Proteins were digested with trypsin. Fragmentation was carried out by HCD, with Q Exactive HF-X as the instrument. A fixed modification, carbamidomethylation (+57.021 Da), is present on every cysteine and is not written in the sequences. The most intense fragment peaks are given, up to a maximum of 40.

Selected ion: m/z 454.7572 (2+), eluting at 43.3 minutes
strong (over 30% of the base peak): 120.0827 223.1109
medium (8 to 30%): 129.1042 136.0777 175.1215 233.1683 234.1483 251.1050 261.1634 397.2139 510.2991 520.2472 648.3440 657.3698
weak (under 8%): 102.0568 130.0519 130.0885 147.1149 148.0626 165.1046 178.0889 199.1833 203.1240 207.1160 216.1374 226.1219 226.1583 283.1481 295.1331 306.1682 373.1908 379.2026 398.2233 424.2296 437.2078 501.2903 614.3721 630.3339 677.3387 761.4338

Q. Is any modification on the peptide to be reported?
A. No, none to report.

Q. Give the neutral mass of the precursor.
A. That works out to 907.500 Da: (m/z − 1.00728) × 2.

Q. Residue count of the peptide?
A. Peptide length = 7 residues.

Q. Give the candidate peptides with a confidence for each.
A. {"FLKPQFE": "90%"}

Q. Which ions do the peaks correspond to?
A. {"148.0626": "y1+", "295.1331": "y2+", "520.2472": "y4+", "648.3440": "y5+", "261.1634": "b2+", "614.3721": "b5+", "130.0519": "y1-H2O+", "630.3339": "y5-H2O+", "233.1683": "a2+", "373.1908": "internal PQF", "501.2903": "internal KPQF", "102.0568": "imm E", "120.0827": "imm F"}